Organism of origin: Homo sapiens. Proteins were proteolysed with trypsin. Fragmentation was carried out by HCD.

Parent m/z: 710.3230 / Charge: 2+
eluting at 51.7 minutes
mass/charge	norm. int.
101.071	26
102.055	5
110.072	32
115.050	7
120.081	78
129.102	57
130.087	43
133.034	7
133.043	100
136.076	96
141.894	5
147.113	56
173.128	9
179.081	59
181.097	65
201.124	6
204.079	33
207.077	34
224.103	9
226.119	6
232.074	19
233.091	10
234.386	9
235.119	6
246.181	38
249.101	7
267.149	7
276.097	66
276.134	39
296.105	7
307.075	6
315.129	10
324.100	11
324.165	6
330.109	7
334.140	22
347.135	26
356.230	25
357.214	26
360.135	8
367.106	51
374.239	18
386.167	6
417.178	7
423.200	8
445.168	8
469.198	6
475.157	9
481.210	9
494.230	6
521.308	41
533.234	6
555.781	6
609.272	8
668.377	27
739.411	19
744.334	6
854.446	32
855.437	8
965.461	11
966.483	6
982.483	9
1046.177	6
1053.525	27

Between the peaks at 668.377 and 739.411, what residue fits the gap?
The gap is 71.034, which matches alanine (A), residue mass 71.037.

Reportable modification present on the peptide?
Yes, the peptide bears carbamylation on the N-terminus and carbamidomethylation on C2.

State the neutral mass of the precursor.
It comes to 1418.631 Da, via (m/z − 1.00728) × 2.

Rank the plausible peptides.
[Carbamyl]-YC[Carbamidomethyl]AQDAFFQVK [0.99]

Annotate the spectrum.
- y1, 147.113
- y2, 246.181
- y3, 374.239
- y4, 521.308
- y5, 668.377
- y6, 739.411
- y7, 854.446
- b1, 207.077
- b2, 367.106
- y1-H2O, 129.102
- y1-NH3, 130.087
- y3-H2O, 356.230
- y3-NH3, 357.214
- a1, 179.081
- int C[Carbamidomethyl]A-CO, 204.079
- int C[Carbamidomethyl]A, 232.074
- int FQ, 276.134
- int AQD, 315.129
- int DAF, 334.140
- int C[Carbamidomethyl]AQ, 360.135
- int AQDA, 386.167
- int FFQ, 423.200
- int C[Carbamidomethyl]AQD, 475.157
- int DAFF, 481.210
- imm(Q), 101.071
- imm(F), 120.081
- imm(C(cam)), 133.043
- imm(Y), 136.076